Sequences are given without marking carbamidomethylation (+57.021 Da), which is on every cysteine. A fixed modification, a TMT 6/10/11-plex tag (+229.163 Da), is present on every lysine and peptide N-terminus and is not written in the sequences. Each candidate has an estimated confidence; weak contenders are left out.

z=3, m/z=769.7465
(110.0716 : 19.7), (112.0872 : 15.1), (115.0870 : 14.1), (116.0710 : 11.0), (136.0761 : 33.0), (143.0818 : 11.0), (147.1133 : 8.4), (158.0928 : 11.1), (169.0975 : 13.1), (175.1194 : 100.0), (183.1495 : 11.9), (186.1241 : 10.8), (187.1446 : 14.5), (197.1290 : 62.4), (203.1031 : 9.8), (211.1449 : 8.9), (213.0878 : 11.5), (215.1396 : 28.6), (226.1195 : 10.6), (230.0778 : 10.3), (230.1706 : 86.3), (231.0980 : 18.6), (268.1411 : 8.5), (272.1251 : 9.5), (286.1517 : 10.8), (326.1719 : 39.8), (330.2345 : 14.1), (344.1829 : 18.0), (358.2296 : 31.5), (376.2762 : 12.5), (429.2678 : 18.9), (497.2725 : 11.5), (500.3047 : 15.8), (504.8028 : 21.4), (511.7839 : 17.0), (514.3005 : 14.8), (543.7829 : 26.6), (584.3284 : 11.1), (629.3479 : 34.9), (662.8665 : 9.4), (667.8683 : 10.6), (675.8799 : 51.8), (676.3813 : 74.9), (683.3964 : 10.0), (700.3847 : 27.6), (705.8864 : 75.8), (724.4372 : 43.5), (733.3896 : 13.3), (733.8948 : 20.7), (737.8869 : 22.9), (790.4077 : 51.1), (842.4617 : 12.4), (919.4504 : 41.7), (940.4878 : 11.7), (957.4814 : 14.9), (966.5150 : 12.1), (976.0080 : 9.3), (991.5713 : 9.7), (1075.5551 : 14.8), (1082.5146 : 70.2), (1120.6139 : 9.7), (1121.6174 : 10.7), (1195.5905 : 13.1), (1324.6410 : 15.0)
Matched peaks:
m/z 112.0872: imm R-NH3
m/z 158.0928: y1-NH3
m/z 175.1194: y1
m/z 230.1706: tag ion
m/z 272.1251: AAE internal
m/z 286.1517: y2-H2O
m/z 330.2345: a1
m/z 358.2296: b1
m/z 429.2678: b2
m/z 497.2725: y4-NH3
m/z 500.3047: b3
m/z 504.8028: y8²⁺
m/z 514.3005: y4
m/z 629.3479: b4
m/z 675.8799: y11²⁺
m/z 676.3813: y11²⁺ isotope
m/z 700.3847: b5
m/z 724.4372: y6
m/z 733.3896: y12²⁺
m/z 733.8948: y12²⁺ isotope
m/z 842.4617: b7
m/z 957.4814: b8
m/z 991.5713: y8-NH3
m/z 1120.6139: y9-NH3
m/z 1121.6174: y9-NH3 isotope
Best hit: QAAEAAADNVEQRPLPLER - 99%
PTMs: only the fixed ones
Molecular formula: C95[13C]4H164N29[15N]O33
Theoretical neutral mass: 2306.2182 Da
Error: -0.2 ppm
Matched intensity: 46%
Bonds covered: 11 of 18
Source protein: NADH dehydrogenase [ubiquinone] 1 alpha subcomplex assembly factor 4 (NdufAF4, Q9VH39)
Protein positions: 87-105
Neutral mass: 2306.218 Da
Order not shown by the fragments: N9-E11, Q12-R13, P14-L15, P16-E18

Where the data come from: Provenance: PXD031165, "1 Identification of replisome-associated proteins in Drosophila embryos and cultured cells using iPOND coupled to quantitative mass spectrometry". The sample was taken from Drosophila melanogaster. Recorded for this sample: extract: iPOND streptavidin pull-down of EdU-labelled nascent chromatin; multiplexed conditions: EdU pulse and thymidine chase replicates. Protease for the digest: trypsin. Dissociation method: HCD.